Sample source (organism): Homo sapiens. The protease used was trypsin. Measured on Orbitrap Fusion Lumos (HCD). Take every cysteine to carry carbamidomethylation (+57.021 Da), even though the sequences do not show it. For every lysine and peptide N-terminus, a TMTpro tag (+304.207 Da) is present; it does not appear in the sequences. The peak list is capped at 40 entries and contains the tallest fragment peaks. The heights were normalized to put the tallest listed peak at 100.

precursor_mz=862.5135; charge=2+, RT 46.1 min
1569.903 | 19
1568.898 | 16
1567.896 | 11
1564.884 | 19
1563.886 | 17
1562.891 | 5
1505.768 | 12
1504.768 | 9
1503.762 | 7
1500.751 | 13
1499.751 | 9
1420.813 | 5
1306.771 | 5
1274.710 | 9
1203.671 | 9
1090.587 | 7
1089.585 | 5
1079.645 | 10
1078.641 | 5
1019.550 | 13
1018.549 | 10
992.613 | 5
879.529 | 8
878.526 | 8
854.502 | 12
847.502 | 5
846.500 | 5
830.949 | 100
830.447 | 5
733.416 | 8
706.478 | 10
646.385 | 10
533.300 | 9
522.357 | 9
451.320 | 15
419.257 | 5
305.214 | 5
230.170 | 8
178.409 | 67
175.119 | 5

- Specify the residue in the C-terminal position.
  K = lysine.

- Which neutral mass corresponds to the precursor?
  A neutral mass of 1723.012 Da follows from (m/z − 1.00728) × 2.

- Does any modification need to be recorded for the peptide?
  No modifications to list.

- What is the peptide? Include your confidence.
  #1 NNLSLGDALAK (prob. 0.99)

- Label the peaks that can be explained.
  451.320: y1 | 522.357: y2 | 706.478: y4 | 878.526: y6 | 1078.641: y8 | 419.257: b1 | 533.300: b2 | 646.385: b3 | 733.416: b4 | 846.500: b5 | 1018.549: b7 | 1089.585: b8 | 305.214: whole tag | 847.502: b5 isotope | 879.529: y6 isotope | 1019.550: b7 isotope

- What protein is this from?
  Patatin-like phospholipase domain-containing protein 2 (PNPLA2, Q96AD5), residues 425 to 435.